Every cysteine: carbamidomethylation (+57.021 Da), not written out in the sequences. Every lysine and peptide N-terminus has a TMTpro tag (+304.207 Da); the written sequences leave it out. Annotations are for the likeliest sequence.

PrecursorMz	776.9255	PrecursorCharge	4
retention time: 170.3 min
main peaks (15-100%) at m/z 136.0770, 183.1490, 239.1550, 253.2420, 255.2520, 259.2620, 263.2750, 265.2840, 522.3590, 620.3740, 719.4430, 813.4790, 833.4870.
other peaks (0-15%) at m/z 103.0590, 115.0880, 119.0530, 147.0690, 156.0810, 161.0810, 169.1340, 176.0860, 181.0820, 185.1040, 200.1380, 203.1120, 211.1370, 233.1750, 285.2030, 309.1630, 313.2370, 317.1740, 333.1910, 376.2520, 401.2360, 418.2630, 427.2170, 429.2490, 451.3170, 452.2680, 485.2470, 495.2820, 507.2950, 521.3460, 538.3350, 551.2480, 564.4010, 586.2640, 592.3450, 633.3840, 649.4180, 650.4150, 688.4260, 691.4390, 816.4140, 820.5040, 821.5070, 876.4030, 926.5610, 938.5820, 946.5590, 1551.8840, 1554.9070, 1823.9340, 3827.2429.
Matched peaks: y_1 = 451.3170, y_2 = 522.3590, y_3 = 650.4150, y_4 = 813.4790, y_5 = 926.5610, b_1 = 376.2520, b_2 = 507.2950, b_3 = 620.3740, b_4 = 719.4430, b_5 = 833.4870, b_6 = 946.5590, y_3-NH3 = 633.3840, immonium Y = 136.0770
Leading candidate: AMLVNLEEPLASTYQDVLYQAK (high)
PTMs: only the fixed ones
Formula: C128[13C]14H228N28[15N]4O42S
Calculated monoisotopic mass: 3103.6761 Da
Precursor mass error: -1.0 ppm
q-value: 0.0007
Measured neutral mass: 3103.673 Da

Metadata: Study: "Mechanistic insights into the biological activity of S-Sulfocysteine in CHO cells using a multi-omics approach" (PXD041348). Sample organism: Cricetulus griseus. Recorded for this sample: run type: fraction series; strain: CHO-K1 GS; material: cells; extract: tryptic peptides, high pH reversed-phase fraction; fraction: fraction 3. Proteolysis was carried out with trypsin. The experiment used timsTOF Pro as its mass spectrometer.